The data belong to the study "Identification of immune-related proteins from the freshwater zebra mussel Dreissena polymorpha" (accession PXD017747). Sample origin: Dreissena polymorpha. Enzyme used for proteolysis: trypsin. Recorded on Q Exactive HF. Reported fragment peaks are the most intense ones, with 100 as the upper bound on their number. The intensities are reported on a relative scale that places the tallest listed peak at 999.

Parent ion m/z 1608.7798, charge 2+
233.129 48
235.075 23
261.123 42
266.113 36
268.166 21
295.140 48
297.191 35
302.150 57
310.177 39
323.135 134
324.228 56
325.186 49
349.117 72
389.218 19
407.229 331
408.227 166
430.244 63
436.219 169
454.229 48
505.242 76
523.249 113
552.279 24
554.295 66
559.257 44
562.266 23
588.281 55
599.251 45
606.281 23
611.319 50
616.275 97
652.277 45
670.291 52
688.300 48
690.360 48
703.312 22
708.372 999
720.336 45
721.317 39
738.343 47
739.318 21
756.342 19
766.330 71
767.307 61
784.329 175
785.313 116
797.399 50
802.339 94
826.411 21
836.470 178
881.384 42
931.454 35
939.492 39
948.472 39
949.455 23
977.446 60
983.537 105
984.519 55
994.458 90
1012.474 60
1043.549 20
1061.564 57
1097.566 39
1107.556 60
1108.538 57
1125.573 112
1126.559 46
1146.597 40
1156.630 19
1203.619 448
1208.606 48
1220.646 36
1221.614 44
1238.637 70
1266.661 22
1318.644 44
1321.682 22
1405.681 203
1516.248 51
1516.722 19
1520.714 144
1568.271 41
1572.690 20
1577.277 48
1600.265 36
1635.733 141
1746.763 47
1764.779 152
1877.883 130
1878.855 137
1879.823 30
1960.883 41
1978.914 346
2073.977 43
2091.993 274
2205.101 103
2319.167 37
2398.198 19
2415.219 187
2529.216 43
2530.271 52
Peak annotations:
y2 +YK	310.177
y3 +P	407.229
y4 +F	554.295
y5 +G	611.319
y6 +P	708.372
y7 +K	836.470
y8 +F	983.537
y9 +Y	1146.597
y10 +G	1203.619
y11 +D	1318.644
y12 +S	1405.681
y13 +D	1520.714
y14 +D	1635.733
y15 +E	1764.779
y16 +L	1877.883
y17 +T	1978.914
y18 +L	2091.993
y19 +L	2205.101
y21 +PL	2415.219
b5	454.229
b7 +SM(ox)	688.300
b8 +N	802.339
b10 +PL	1012.474
b11 +L	1125.573
b12 +L	1238.637
y3-H2O	389.218
y15-H2O	1746.763
y17-H2O	1960.883
y18-H2O	2073.977
y21-NH3	2398.198
b3-H2O	266.113
b4-H2O	323.135
b5-H2O	436.219
b6-H2O	523.249
b7-H2O	670.291
b8-CH4SO	738.343
b8-H2O	784.329
b8-NH3	785.313
b9-H2O	881.384
b10-H2O	994.458
b11-CH4SO	1061.564
b11-H2O	1107.556
b11-NH3	1108.538
b12-H2O	1220.646
b12-NH3	1221.614
b13-H2O	1321.682
a11	1097.566
parent-NH3++	1600.265
int PY-CO	233.129
int SM(ox)	235.075
int PY	261.123
int PGL	268.166
int PGF	302.150
int PLL	324.228
int NPL	325.186
int SM(ox)N	349.117
int FKPG	430.244
int PGFPY	562.266
int PGLSM(ox)N	616.275
Interpretation: EGPGLSM(ox)NPLLLTLEDDSDGYFKPGFPYK
How sure: 0.99
Competing matches: n/a
Theoretical neutral mass: 3215.5373 Da; Backbone bonds with an ion: 21 of 28; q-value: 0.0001; Neutral mass: 3215.545 Da; Stretches of unproven order: E1-L5, S6-M7, P9-L10, Y28-K29